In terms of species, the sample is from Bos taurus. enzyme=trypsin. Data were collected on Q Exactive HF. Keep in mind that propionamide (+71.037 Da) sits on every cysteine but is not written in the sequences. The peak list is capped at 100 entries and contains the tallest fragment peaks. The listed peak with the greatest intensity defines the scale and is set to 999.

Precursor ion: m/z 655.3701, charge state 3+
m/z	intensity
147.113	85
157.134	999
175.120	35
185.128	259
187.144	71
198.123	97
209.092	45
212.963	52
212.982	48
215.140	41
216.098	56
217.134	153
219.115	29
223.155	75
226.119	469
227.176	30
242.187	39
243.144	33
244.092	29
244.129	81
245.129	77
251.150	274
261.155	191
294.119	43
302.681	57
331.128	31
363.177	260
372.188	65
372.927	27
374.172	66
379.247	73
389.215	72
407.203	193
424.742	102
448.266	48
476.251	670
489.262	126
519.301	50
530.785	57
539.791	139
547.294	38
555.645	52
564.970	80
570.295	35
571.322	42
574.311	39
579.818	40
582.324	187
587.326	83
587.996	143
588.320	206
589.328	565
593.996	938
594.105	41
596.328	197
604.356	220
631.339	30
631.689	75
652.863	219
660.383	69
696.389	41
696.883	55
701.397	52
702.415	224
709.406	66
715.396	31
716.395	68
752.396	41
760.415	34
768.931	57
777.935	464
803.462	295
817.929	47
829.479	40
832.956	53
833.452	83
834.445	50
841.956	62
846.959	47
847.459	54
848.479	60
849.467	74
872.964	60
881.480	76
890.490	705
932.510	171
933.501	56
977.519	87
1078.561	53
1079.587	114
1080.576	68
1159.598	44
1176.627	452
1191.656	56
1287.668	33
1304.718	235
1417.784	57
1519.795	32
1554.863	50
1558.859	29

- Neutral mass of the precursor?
  Neutral mass = 3 × (m/z − 1.00728) = 1963.088 Da.

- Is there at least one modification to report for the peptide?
  No, none to report.

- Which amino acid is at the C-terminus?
  K, that is, lysine.

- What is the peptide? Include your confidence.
  ALPQHLKPFETLLSQNK
Estimated confidence: secure
Also possible: none close

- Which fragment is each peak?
  y1 147.113, a2 157.134, b2 185.128, TL-CO internal 187.144, PQ-CO internal 198.123, TL internal 215.140, SQ internal 216.098, PF-CO internal 217.134, HL-CO internal 223.155, PQ internal 226.119, LL internal 227.176, LK internal 242.187, y2-H2O 243.144, y2-NH3 244.129, PF internal 245.129, HL internal 251.150, y2 261.155, PQH internal 363.177, y3-NH3 372.188, PFE internal 374.172, HLK internal 379.247, y3 389.215, y4 476.251, a5 519.301, b5 547.294, y5-H2O 571.322, y10-H2O 2+ 579.818, y5 589.328, y15 3+ 593.996, PQHLK internal 604.356, y16 3+ 631.689, y11 2+ 652.863, b6 660.383, y6 702.415, y12 2+ 709.406, y13-H2O 2+ 768.931, y13 2+ 777.935, y7 803.462, y14-H2O 2+ 832.956, y14-NH3 2+ 833.452, y14 2+ 841.956, y15-H2O 2+ 881.480, y15 2+ 890.490, y8 932.510, y10-NH3 1159.598, y10 1176.627, y11 1304.718, y13 1554.863, b14-NH3 1558.859